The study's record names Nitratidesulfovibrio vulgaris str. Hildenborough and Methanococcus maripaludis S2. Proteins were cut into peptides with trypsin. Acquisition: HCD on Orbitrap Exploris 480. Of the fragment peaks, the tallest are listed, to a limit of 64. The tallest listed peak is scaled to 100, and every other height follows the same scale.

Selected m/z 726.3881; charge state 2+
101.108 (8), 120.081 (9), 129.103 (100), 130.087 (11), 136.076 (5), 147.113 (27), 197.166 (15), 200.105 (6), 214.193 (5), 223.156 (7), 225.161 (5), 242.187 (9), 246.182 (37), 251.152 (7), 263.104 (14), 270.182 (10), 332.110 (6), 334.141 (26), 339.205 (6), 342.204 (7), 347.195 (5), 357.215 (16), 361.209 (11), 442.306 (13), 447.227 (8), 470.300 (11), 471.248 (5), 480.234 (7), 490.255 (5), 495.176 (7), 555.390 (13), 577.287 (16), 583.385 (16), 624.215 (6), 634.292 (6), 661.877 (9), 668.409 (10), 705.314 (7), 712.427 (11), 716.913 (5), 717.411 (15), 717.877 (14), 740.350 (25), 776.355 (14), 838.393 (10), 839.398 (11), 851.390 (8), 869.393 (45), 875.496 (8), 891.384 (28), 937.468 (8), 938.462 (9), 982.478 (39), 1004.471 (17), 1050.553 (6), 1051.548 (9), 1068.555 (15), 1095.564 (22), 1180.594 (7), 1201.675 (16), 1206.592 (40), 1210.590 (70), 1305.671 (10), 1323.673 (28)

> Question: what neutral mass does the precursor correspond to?
(m/z − 1.00728) × 2 = 1450.762 Da.

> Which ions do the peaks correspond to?
mz,ion
147.113,y1
246.182,y2
361.209,y3
490.255,y4
577.287,y5
740.350,y6
869.393,y7
982.478,y8
1095.564,y9
1210.590,y10
1323.673,y11
242.187,b2
357.215,b3
470.300,b4
583.385,b5
712.427,b6
875.496,b7
1206.592,b10
1305.671,b11
129.103,y1-H2O
130.087,y1-NH3
851.390,y7-H2O
225.161,b2-NH3
339.205,b3-H2O
101.108,a1
214.193,a2
442.306,a4
555.390,a5
717.877,precursor-NH3++
332.110,int(SED)
342.204,int(IDL)
471.248,int(DLIE)
495.176,int(YSED)
136.076,imm. Y

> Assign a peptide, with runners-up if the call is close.
KIDLIEYSEDVK
Reliability: 0.99

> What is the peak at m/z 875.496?
The m/z 875.496 peak is b7, meaning the first 7 residues (KIDLIEY), charge 1+.

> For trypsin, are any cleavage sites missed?
1, C-terminal to K1.

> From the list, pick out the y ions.
y1, y2, y3, y4, y5, y6, y7, y8, y9, y10 and y11.